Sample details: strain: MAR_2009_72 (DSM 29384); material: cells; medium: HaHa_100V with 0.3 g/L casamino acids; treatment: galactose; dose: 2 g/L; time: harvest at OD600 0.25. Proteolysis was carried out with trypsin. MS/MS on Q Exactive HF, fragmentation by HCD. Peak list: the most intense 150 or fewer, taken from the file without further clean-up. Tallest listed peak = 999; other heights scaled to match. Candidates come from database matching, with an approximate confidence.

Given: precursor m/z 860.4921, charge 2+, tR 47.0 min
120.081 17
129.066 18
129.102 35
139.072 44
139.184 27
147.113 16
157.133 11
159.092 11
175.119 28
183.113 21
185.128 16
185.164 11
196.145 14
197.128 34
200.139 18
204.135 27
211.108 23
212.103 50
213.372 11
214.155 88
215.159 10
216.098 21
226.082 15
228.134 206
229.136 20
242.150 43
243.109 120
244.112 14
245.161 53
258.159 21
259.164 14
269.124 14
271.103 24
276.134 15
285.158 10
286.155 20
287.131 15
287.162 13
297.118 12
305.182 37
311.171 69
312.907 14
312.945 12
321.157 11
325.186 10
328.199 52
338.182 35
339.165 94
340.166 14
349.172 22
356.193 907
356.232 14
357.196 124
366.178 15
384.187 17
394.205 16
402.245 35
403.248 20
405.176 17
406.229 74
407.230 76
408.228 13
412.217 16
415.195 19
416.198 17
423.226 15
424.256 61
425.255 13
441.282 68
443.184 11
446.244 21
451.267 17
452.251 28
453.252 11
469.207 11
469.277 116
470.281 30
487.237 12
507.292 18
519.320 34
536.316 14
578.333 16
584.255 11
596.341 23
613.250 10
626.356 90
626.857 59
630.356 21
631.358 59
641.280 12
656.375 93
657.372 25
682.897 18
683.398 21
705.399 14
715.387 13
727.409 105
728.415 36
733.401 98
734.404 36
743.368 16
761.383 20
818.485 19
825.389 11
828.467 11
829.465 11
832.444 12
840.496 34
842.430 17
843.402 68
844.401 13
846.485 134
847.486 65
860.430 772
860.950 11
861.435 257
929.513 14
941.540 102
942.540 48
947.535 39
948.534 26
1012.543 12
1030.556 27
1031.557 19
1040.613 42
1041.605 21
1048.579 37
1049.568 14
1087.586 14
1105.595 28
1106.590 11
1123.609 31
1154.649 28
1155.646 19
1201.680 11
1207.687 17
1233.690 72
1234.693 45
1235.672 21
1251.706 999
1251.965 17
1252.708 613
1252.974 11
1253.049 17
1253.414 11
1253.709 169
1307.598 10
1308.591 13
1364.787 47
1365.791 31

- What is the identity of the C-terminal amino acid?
  K (lysine).

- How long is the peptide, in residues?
  The peptide is 16 residues long.

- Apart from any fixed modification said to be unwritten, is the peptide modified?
  No, none.

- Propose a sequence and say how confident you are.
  {"LNQIPNVTIAHITTGK": "almost certain, 99%"}

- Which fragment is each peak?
  m/z 147.113: y1
m/z 204.135: y2
m/z 305.182: y3
m/z 406.229: y4
m/z 656.375: y6
m/z 727.409: y7
m/z 840.496: y8
m/z 941.540: y9
m/z 1040.613: y10
m/z 1154.649: y11
m/z 1251.706: y12
m/z 626.356: y12^2
m/z 1364.787: y13
m/z 682.897: y13^2
m/z 228.134: b2
m/z 356.193: b3
m/z 469.277: b4
m/z 1201.680: b11
m/z 129.102: y1-18
m/z 1233.690: y12-18
m/z 211.108: b2-17
m/z 338.182: b3-18
m/z 339.165: b3-17
m/z 451.267: b4-18
m/z 452.251: b4-17
m/z 200.139: a2
m/z 328.199: a3
m/z 441.282: a4
m/z 157.133: int. IA-28
m/z 185.128: int. IA
m/z 212.103: int. PN
m/z 214.155: int. QI-28
m/z 242.150: int. QI
m/z 243.109: int. NQ
m/z 311.171: int. PNV
m/z 325.186: int. IPN
m/z 412.217: int. PNVT
m/z 424.256: int. IPNV
m/z 596.341: int. PNVTIA
m/z 215.159: int. QI-28 M+1
m/z 229.136: b2 M+1
m/z 244.112: int. NQ M+1
m/z 340.166: b3-17 M+1
m/z 357.196: b3 M+1
m/z 425.255: int. IPNV M+1
m/z 453.252: b4-17 M+1
m/z 470.281: b4 M+1
m/z 626.857: y12^2 M+1
m/z 657.372: y6 M+1
m/z 683.398: y13^2 M+1
m/z 728.415: y7 M+1
m/z 942.540: y9 M+1
m/z 1155.646: y11 M+1
m/z 1234.693: y12-18 M+1
m/z 1252.708: y12 M+1
m/z 1365.791: y13 M+1

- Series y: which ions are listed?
  y1, y2, y3, y4, y6, y7, y8, y9, y10, y11, y12 and y13.

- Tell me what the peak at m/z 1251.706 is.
  At m/z 1251.706 the ion is y12, which denotes the last 12 residues (PNVTIAHITTGK), charge 1+.

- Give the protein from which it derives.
  Lrp/AsnC family transcriptional regulator, regulator for asnA, asnC and gidA (SAMN05192540_2944, A0A1H4RRN3, Maribacter dokdonensis), residues 89 to 104.

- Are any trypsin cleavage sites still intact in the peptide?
  Count: 0.